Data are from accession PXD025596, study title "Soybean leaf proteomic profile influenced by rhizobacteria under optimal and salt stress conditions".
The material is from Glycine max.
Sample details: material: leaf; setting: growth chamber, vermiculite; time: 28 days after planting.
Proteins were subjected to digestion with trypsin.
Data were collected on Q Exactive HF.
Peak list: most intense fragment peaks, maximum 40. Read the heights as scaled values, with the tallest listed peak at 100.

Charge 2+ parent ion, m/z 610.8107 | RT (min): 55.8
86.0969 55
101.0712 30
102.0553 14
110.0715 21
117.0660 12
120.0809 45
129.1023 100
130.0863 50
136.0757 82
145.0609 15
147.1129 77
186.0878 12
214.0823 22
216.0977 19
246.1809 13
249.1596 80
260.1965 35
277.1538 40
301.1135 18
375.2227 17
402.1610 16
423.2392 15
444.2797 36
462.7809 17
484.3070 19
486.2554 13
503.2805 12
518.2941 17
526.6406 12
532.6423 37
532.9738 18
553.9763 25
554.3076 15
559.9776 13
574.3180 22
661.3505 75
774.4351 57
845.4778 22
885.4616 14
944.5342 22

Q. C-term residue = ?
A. K, that is, lysine.

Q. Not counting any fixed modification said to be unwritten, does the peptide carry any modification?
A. No modifications to list.

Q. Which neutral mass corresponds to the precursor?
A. It is 1219.607 Da, since (m/z − 1.00728) × 2 gives that value.

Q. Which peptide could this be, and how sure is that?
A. GSSSQLSAQDLK - 99%

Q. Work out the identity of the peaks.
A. 147.1129 -> y_1 | 260.1965 -> y_2 | 375.2227 -> y_3 | 503.2805 -> y_4 | 574.3180 -> y_5 | 661.3505 -> y_6 | 774.4351 -> y_7 | 145.0609 -> b_2 | 129.1023 -> y_1-H2O | 130.0863 -> y_1-NH3 | 486.2554 -> y_4-NH3 | 885.4616 -> y_8-NH3 | 214.0823 -> b_3-H2O | 301.1135 -> b_4-H2O | 117.0660 -> a_2 | 216.0977 -> int(SQ) | 402.1610 -> int(SAQD) | 86.0969 -> Imm-L/I | 101.0712 -> Imm-Q

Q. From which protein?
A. Mitochondrial import inner membrane translocase subunit (LOC100818844, C6TNN4), residues 10 to 21.

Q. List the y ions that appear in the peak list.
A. y1, y2, y3, y4, y5, y6 and y7.

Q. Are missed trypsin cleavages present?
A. No missed cleavages.

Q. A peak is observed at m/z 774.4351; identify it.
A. Identity of m/z 774.4351: y_7 - the last 7 residues (LSAQDLK), charge 1+.